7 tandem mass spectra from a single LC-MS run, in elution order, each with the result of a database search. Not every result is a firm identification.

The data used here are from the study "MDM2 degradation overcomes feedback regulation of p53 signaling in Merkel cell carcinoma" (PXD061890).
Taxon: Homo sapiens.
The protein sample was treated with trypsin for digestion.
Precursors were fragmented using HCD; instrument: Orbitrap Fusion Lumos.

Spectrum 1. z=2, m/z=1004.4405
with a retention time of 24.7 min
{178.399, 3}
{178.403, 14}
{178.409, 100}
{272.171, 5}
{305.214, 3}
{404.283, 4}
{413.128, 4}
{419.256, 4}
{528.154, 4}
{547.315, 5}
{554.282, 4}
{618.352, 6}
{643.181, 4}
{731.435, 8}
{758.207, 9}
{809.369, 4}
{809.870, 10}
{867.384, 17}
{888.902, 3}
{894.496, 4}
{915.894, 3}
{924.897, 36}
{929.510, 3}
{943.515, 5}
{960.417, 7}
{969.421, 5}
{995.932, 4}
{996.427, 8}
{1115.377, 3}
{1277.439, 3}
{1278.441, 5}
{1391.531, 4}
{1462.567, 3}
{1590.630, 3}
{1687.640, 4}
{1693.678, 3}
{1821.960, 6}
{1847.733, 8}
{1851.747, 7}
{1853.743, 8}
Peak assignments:
413.128  y_4
528.154  y_5 +D
643.181  y_6 +D
758.207  y_7 +D
1277.439  y_12
419.256  b_1 +[TMTpro]-N
547.315  b_2 +Q
618.352  b_3 +A
731.435  b_4 +I
894.496  b_5 +Y
995.932  precursor-NH3^2+
305.214  intact tag
996.427  precursor-NH3^2+ isotope
Putative IDs:
* [TMTpro]-NQAIYAAVDDDDDDAA plus a sodium ion in place of a proton (+21.982 Da), site not determined [90%]
Source protein: Lariat debranching enzyme (DBR1, Q9UK59)

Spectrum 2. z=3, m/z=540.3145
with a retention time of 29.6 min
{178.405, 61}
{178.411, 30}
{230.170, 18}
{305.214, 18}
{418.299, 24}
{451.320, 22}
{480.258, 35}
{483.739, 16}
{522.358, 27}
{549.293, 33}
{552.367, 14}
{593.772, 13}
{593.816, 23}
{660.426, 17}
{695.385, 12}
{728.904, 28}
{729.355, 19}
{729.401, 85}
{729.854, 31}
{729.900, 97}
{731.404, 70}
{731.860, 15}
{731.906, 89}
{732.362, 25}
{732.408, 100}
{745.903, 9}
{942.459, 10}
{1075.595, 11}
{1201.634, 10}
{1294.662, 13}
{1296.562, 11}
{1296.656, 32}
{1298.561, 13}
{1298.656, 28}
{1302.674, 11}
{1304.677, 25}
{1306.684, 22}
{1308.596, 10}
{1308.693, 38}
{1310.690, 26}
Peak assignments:
451.320  y_1 +K[TMTpro]
522.358  y_2 +A
480.258  y_7^2+
1201.634  y_9 +LE
418.299  b_1 +[TMTpro]-I
660.426  b_3 +LE
305.214  intact tag
Putative IDs:
* [TMTpro]-ILEGSGVDAK[TMTpro] + a sodium ion in place of a proton (+21.982 Da) (site open) [40%]

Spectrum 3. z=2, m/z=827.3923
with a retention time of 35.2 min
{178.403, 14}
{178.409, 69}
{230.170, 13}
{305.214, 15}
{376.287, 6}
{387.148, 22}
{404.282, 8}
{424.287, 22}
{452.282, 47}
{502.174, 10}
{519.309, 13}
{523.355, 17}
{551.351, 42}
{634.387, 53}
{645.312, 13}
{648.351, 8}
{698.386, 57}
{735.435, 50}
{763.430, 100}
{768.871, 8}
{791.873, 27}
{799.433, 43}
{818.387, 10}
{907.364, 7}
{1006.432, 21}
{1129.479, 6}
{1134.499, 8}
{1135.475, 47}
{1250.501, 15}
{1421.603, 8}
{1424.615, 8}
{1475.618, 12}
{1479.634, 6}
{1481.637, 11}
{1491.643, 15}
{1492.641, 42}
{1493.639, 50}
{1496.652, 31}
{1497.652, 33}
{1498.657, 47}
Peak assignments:
502.174  y_5
907.364  y_8 +LYE
1006.432  y_9 +V
1135.475  y_10 +E
1250.501  y_11 +D
404.282  b_1 +[TMTpro]-V
519.309  b_2 +D
648.351  b_3 +E
376.287  a_1
818.387  precursor-H2O^2+
305.214  intact tag
Putative IDs:
* [TMTpro]-VDEVLYEDSSTA + a sodium ion in place of a proton (+21.982 Da) (site open) [40%]

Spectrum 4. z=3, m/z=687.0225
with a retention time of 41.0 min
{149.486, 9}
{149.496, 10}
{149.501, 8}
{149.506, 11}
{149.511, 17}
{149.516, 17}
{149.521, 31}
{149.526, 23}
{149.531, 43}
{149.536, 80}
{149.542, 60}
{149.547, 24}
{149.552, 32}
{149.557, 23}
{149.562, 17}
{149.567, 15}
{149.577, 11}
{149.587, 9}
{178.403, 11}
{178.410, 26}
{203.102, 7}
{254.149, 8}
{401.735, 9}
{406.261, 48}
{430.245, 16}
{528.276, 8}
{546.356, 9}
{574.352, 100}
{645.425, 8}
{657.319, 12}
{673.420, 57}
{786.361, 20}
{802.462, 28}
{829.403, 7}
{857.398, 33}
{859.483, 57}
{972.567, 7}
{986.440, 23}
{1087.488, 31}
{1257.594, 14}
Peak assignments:
528.276  y_4
657.319  y_5 +E
786.361  y_6 +E
857.398  y_7 +A
986.440  y_8 +E
1087.488  y_9 +T
1257.594  y_11 +GL
406.261  b_1 +[TMTpro]-T
574.352  b_3 +PA
673.420  b_4 +V
802.462  b_5 +E
859.483  b_6 +G
972.567  b_7 +L
546.356  a_3
645.425  a_4
Putative IDs:
* [TMTpro]-TPAVEGLTEAEEE[Dehydrated]ELR [40%]
* [TMTpro]-TPAVEGLTEAEEEE[Dehydrated]LR [40%]
* [TMTpro]-TPAVEGLTEAEE[Dehydrated]EELR [10%]
The doubt is over which residue is modified.
Source protein: Tumor protein D54 (TPD52L2, O43399)

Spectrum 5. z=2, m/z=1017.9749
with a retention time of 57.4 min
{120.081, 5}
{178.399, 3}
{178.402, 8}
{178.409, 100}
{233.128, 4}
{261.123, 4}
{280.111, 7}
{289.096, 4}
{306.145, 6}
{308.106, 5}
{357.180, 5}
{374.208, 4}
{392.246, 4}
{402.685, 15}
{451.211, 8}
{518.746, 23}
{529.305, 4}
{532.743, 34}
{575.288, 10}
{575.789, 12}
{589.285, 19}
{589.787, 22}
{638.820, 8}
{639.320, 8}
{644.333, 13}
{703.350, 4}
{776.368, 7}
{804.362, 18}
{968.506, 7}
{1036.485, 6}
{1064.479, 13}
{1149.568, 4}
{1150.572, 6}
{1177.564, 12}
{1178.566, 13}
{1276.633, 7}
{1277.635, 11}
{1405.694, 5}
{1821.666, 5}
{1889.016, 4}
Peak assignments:
392.246  b_1 +[TMTpro]-S
529.305  b_2 +H
644.333  b_3 +D
804.362  b_4 +C[Carbamidomethyl]
1064.479  b_6 +PY
1177.564  b_7 +I
589.285  b_7^2+
1276.633  b_8 +V
638.820  b_8^2+
306.145  y_3-H2O
776.368  a_4
1036.485  a_6
1149.568  a_7
374.208  int PYI
120.081  Imm-F
589.787  b_7^2+ isotope
639.320  b_8^2+ isotope
1178.566  b_7 isotope
Putative IDs:
* [TMTpro]-SHDC[Carbamidomethyl]PYIVQC[Carbamidomethyl]FGTF [99%]
Chemical formula: C85[13C]7H132N20[15N]2O26S2; Matched intensity: 38%; Source protein: Dual specificity mitogen-activated protein kinase kinase 7 (MAP2K7, O14733)

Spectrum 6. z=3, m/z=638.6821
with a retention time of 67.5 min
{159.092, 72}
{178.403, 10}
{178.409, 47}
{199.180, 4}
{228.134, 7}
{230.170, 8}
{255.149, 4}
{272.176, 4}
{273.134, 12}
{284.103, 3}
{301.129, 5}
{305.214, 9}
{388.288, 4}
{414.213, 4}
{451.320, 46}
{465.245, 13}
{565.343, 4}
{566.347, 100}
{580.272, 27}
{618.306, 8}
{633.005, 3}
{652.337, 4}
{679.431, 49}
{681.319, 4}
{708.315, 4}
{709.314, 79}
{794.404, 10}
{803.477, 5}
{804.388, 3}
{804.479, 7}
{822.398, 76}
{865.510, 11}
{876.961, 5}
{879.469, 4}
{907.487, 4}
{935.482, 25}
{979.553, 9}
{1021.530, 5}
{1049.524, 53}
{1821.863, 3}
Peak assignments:
451.320  y_1 +K[TMTpro]
566.347  y_2 +D
679.431  y_3 +L
865.510  y_4 +W
979.553  y_5 +N
465.245  b_1 +[TMTpro]-C[Carbamidomethyl]
580.272  b_2 +N[Deamidated]
709.314  b_3 +E
822.398  b_4 +I
935.482  b_5 +I
1049.524  b_6 +N
804.388  b_4-H2O
681.319  a_3
794.404  a_4
907.487  a_5
1021.530  a_6
633.005  precursor-NH3^3+
228.134  int IN
273.134  int NW-CO
301.129  int NW
414.213  int INW
159.092  Imm-W
305.214  intact tag
Putative IDs:
* [TMTpro]-C[Carbamidomethyl]N[Deamidated]EIINWLDK[TMTpro] [99%]
Chemical formula: C73[13C]14H138N16[15N]4O25S; Matched intensity: 83%; Source protein: Heat shock cognate 71 kDa protein (HSPA8, P11142)

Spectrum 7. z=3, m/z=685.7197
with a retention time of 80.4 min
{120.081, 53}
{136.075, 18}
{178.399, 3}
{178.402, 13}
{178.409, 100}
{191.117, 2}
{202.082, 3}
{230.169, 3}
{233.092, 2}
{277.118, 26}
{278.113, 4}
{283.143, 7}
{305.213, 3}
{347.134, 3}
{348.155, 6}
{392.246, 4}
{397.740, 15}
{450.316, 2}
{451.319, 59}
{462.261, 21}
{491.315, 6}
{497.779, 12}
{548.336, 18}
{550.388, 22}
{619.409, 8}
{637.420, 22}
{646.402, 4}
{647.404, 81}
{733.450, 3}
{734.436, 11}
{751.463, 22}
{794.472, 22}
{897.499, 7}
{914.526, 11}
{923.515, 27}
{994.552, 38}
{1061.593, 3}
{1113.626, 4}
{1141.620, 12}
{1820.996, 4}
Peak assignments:
451.319  y_1 +K[TMTpro]
550.388  y_2 +V
637.420  y_3 +S
751.463  y_4 +N
914.526  y_5 +Y
1061.593  y_6 +F
392.246  b_1 +[TMTpro]-S
491.315  b_2 +V
548.336  b_3 +G
647.404  b_4 +V
794.472  b_5 +F
923.515  b_6 +E
994.552  b_7 +A
1141.620  b_8 +F
619.409  y_3-H2O
733.450  y_4-H2O
734.436  y_4-NH3
897.499  y_5-NH3
1113.626  a_8
202.082  int NS
277.118  int FE
278.113  int YN
348.155  int FEA
120.081  Imm-F
136.075  Imm-Y
305.213  intact tag
Putative IDs:
* [TMTpro]-SVGVFEAFYNSVK[TMTpro] [99%]
Chemical formula: C84[13C]14H149N17[15N]4O26; Matched intensity: 72%; Source protein: Vacuolar protein sorting-associated protein 26C (VPS26C, O14972)